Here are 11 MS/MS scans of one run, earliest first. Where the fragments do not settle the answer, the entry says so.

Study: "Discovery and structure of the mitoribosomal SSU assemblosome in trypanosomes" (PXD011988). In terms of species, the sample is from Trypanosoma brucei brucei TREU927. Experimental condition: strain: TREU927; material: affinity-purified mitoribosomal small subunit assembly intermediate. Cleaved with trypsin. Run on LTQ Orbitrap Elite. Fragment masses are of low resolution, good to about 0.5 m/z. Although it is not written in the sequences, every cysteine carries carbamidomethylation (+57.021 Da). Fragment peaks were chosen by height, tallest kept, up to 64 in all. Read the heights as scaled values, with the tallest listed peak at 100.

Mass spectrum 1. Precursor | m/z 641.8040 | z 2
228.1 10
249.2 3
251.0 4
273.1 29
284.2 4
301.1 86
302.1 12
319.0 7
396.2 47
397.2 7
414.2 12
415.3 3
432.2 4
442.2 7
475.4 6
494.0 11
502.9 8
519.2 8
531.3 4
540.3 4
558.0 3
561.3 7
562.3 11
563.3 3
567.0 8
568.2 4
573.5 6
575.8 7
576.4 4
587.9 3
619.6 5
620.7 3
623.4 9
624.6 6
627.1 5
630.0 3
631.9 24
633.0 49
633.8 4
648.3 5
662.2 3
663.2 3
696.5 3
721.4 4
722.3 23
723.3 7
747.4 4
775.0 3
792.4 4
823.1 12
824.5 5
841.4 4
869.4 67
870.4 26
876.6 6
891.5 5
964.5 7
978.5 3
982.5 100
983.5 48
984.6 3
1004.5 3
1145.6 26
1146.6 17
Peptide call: HYIFCSGVGSR, probability 0.99
Labelled peaks: 273.1 -> a2, 301.1 -> b2, 396.2 -> b3-H2O, 414.2 -> b3, 415.3 -> b3 M+1, 475.4 -> y5, 561.3 -> b4, 562.3 -> y6, 563.3 -> y6 M+1, 633.0 -> prec-H2O++, 721.4 -> b5, 722.3 -> y7, 723.3 -> y7 M+1, 869.4 -> y8, 870.4 -> y8 M+1, 982.5 -> y9, 983.5 -> y9 M+1, 1145.6 -> y10, 1146.6 -> y10 M+1

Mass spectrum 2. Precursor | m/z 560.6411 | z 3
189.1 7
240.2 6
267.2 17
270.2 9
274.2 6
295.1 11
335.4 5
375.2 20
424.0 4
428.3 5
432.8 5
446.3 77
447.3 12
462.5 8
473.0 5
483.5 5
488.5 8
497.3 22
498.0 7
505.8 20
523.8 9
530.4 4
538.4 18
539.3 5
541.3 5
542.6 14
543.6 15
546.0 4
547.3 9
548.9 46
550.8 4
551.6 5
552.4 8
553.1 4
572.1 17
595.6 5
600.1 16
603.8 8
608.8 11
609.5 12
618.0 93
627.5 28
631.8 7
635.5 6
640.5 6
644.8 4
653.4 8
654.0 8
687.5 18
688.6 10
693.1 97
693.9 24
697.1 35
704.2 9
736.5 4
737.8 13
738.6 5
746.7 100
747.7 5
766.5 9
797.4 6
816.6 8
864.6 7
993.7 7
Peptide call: STVLHPTQEQLATVR, probability 0.99
Labelled peaks: 189.1 -> b2, 274.2 -> y2, 375.2 -> y3, 428.3 -> y4-H2O, 432.8 -> b8++, 446.3 -> y4, 447.3 -> y4 M+1, 473.0 -> y8++, 497.3 -> b9++, 538.4 -> b5, 539.3 -> b5 M+1, 541.3 -> y5-H2O, 572.1 -> y10++, 618.0 -> b11++, 635.5 -> b6, 640.5 -> y11++, 653.4 -> b12++, 687.5 -> y6, 688.6 -> y6 M+1, 697.1 -> y12++, 704.2 -> b13++, 736.5 -> b7, 746.7 -> y13++, 816.6 -> y7, 864.6 -> b8, 993.7 -> b9

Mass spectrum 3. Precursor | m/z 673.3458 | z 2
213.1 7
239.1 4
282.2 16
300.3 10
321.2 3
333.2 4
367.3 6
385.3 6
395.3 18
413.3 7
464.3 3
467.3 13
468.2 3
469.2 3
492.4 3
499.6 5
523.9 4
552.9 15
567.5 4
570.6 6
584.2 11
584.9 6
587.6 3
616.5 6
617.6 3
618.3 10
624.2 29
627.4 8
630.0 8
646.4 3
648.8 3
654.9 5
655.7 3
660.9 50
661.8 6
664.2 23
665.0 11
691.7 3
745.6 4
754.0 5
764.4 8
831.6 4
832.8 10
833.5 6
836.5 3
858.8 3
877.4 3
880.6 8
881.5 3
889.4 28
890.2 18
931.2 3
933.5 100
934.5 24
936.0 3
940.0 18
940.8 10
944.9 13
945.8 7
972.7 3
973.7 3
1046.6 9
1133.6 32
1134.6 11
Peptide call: LVSLPETTGEGDK, probability 0.90
Labelled peaks: 213.1 -> b2, 282.2 -> b3-H2O, 300.3 -> b3, 385.3 -> a4, 395.3 -> b4-H2O, 413.3 -> b4, 467.3 -> y9++, 492.4 -> b5-H2O, 523.9 -> y10++, 567.5 -> y11++, 664.2 -> prec-H2O++, 836.5 -> y8, 880.6 -> b9-H2O, 881.5 -> b9-H2O M+1, 933.5 -> y9, 934.5 -> y9 M+1, 1046.6 -> y10, 1133.6 -> y11, 1134.6 -> y11 M+1

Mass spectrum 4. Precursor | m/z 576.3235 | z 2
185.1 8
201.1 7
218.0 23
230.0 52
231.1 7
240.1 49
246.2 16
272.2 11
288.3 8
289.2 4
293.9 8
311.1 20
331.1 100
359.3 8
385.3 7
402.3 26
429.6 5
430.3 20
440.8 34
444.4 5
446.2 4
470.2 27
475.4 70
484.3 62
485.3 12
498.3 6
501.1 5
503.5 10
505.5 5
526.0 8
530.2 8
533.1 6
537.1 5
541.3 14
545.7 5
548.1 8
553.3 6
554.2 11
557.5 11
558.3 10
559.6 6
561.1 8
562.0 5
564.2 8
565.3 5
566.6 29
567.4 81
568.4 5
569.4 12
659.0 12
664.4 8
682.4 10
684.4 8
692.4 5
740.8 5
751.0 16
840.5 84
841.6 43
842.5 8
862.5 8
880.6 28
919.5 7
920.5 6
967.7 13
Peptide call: IASPVDVPTPR, probability 0.99
Labelled peaks: 185.1 -> b2, 272.2 -> b3 or y2, 440.8 -> y8++, 470.2 -> y4, 484.3 -> y9++, 567.4 -> prec-H2O++, 569.4 -> y5, 664.4 -> b7-H2O, 682.4 -> b7, 684.4 -> y6, 862.5 -> b9-H2O or y8-H2O, 880.6 -> y8 or b9, 967.7 -> y9

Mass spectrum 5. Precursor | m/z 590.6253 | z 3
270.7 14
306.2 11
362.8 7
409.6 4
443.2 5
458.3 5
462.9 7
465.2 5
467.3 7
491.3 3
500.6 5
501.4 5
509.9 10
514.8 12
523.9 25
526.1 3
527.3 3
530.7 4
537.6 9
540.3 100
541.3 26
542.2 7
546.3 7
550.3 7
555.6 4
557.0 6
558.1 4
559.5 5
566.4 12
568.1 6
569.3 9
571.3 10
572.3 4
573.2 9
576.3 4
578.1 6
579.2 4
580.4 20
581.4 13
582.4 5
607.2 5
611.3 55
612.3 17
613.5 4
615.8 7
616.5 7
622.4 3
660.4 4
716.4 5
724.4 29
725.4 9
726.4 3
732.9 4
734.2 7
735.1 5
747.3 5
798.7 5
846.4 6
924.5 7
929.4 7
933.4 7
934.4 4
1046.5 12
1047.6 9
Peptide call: WRDCEVSLLAPHMR, probability 0.99
Labelled peaks: 270.7 -> y4++, 306.2 -> y2, 443.2 -> y3, 462.9 -> y8++, 467.3 -> b7++, 514.8 -> b8-H2O++, 523.9 -> b8++, 540.3 -> y4, 541.3 -> y4 M+1, 571.3 -> b9-H2O++, 580.4 -> b9++, 611.3 -> y5, 612.3 -> y5 M+1, 615.8 -> b10++, 724.4 -> y6, 725.4 -> y6 M+1, 732.9 -> b12++, 747.3 -> b5, 846.4 -> b6, 924.5 -> y8, 933.4 -> b7, 934.4 -> b7 M+1, 1046.5 -> b8, 1047.6 -> b8 M+1

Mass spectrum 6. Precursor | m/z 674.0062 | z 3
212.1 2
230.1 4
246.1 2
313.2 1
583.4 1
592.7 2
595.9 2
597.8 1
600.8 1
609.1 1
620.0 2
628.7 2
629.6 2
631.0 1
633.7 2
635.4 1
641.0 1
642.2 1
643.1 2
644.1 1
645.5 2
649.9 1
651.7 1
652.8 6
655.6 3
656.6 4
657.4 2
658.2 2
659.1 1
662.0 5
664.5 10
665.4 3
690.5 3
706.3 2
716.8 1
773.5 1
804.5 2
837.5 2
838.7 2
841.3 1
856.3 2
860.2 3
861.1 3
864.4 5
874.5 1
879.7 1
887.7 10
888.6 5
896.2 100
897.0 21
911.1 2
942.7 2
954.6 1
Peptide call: TKPSKPWNMLMPTM(+15.99)DVK, probability 0.55; TKPSKPWNMLM(+15.99)PTMDVK, probability 0.30; other, probability 0.15
Labelled peaks, taking the likeliest candidate: 230.1 -> b2, 837.5 -> y7, 887.7 -> b15++ or y15-NH3++, 896.2 -> y15++

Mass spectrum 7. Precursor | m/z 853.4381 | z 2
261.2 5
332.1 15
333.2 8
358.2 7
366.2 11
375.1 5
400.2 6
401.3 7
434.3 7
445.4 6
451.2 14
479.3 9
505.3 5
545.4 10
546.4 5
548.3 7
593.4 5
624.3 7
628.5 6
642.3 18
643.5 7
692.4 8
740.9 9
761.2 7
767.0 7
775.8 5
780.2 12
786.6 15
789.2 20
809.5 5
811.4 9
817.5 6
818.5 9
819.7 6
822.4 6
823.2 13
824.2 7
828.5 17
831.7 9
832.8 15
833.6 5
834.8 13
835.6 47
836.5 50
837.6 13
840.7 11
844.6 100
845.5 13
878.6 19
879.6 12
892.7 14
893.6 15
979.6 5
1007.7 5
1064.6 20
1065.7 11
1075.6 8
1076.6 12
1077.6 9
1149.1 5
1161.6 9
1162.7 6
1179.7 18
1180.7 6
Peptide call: EQLRDGEWFLVTGR, probability 0.99
Labelled peaks: 545.4 -> y5, 624.3 -> b5-H2O, 642.3 -> b5, 643.5 -> b5 M+1, 692.4 -> y6, 789.2 -> y13++, 811.4 -> b7-NH3, 828.5 -> b7, 844.6 -> prec-H2O++, 878.6 -> y7, 879.6 -> y7 M+1, 1007.7 -> y8, 1064.6 -> y9, 1065.7 -> y9 M+1, 1161.6 -> b9, 1179.7 -> y10, 1180.7 -> y10 M+1

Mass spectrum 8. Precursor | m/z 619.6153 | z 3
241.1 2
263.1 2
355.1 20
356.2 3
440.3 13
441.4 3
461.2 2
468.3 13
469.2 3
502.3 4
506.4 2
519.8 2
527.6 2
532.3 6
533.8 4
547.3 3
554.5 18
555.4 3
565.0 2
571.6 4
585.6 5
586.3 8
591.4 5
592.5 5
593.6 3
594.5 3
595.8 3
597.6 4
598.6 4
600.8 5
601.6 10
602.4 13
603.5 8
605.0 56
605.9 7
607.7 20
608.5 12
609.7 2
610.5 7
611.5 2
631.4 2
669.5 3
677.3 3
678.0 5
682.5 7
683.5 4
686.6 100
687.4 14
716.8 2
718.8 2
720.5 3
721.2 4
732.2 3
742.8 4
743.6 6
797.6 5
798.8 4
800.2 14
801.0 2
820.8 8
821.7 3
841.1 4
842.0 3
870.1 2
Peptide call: EENLYTPIYDFCHR, probability 0.90
Labelled peaks: 355.1 -> b3-H2O, 468.3 -> b4-H2O, 554.5 -> y8++, 602.4 -> y4-NH3, 605.0 -> y9++, 686.6 -> y10++, 800.2 -> y12++

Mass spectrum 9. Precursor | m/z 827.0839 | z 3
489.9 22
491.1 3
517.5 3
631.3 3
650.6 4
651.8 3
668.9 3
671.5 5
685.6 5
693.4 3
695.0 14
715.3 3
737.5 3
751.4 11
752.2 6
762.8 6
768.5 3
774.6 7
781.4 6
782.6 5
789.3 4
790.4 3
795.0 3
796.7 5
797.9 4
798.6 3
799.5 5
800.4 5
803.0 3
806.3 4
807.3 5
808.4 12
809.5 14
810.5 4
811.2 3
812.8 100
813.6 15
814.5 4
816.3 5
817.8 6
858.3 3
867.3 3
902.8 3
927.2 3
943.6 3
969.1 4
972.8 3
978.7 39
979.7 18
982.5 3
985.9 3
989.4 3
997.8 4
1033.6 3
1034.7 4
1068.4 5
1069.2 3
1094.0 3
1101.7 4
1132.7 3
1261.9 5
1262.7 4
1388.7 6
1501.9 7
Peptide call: ELMQEEAAAQSEAIPPLSPAAPTK, probability 0.90
Labelled peaks: 489.9 -> y10++, 631.3 -> b5, 671.5 -> y7, 695.0 -> b13++, 751.4 -> b14++, 978.7 -> y10, 979.7 -> y10 M+1, 1101.7 -> b10, 1388.7 -> b13, 1501.9 -> b14

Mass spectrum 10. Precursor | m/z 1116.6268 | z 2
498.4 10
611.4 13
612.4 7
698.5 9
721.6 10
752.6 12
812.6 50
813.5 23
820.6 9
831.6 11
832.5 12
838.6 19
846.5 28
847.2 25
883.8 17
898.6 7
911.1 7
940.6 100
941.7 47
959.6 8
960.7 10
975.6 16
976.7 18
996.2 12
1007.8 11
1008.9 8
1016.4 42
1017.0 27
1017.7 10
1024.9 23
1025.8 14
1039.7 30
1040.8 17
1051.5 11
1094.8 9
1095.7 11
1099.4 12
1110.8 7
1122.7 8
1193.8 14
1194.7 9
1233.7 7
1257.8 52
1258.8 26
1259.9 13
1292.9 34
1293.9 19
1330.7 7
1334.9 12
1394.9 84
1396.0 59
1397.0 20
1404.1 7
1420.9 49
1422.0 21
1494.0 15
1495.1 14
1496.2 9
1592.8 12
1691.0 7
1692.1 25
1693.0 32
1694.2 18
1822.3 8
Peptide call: LAGGLEPTVHFAVGAPLSVLQR, probability 0.99
Labelled peaks: 498.4 -> y4-NH3, 721.6 -> b8-H2O, 812.6 -> y7, 813.5 -> y7 M+1, 820.6 -> b9-H2O, 838.6 -> b9, 846.5 -> y16++, 883.8 -> y8, 911.1 -> y17++, 940.6 -> y9, 941.7 -> y9 M+1, 975.6 -> b10, 996.2 -> y19++, 1024.9 -> y20++, 1039.7 -> y10, 1040.8 -> y10 M+1, 1110.8 -> y11, 1122.7 -> b11, 1193.8 -> b12, 1194.7 -> b12 M+1, 1257.8 -> y12, 1258.8 -> y12 M+1, 1292.9 -> b13, 1293.9 -> b13 M+1, 1394.9 -> y13, 1396.0 -> y13 M+1, 1420.9 -> b15, 1422.0 -> b15 M+1, 1494.0 -> y14, 1495.1 -> y14 M+1, 1692.1 -> y16, 1693.0 -> y16 M+1

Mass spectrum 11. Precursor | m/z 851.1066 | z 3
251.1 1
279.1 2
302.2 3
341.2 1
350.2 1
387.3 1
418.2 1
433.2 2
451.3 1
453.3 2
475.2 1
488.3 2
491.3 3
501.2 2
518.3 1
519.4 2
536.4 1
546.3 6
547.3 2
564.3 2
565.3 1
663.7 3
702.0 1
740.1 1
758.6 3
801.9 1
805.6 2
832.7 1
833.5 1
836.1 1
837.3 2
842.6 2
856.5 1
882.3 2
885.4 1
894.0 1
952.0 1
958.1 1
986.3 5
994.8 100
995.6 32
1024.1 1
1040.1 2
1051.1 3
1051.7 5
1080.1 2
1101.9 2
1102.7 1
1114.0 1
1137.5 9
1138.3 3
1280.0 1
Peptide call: MFATLPQGDFASATSLFIEHVIR, probability 0.90
Labelled peaks: 433.2 -> b4-H2O, 546.3 -> b5-H2O, 547.3 -> b5-H2O M+1, 663.7 -> y18+++, 758.6 -> y21+++, 882.3 -> y16++, 994.8 -> y18++, 1051.1 -> y19++, 1101.9 -> y20++, 1137.5 -> y21++